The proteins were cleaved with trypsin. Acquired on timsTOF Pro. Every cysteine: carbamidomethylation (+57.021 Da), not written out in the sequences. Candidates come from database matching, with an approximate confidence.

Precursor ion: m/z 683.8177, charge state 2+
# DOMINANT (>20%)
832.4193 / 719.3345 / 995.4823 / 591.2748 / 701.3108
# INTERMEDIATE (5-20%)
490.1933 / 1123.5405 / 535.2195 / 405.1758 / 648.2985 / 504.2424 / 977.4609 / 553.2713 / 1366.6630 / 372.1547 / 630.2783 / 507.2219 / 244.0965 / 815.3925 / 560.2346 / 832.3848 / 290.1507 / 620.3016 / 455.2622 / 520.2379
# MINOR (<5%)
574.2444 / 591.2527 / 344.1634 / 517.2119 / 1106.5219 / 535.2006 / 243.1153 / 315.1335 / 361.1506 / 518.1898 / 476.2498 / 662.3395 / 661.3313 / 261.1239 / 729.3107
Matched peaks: b3+ (244.0965), y2+ (290.1507), DAQ internal (315.1335), b4+ (372.1547), y3+ (405.1758), AQYL internal (476.2498), y4+ (504.2424), a5+ (507.2219), b5-H2O+ (517.2119), b5-NH3+ (518.1898), b5+ (535.2195), y9-H2O++ (553.2713), y5-NH3+ (574.2444), y5+ (591.2748), a6+ (620.3016), b6+ (648.2985), y6+ (719.3345), y7-NH3+ (815.3925), y7+ (832.4193), y8-H2O+ (977.4609), y8+ (995.4823), y9-NH3+ (1106.5219), y9+ (1123.5405)
ID: GDAQYLQSVDDR - confident
Modified residues: none | Theoretical neutral mass: 1365.6161 Da | Intensity explained: 78% | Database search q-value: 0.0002 | Observed mass: 1365.621 Da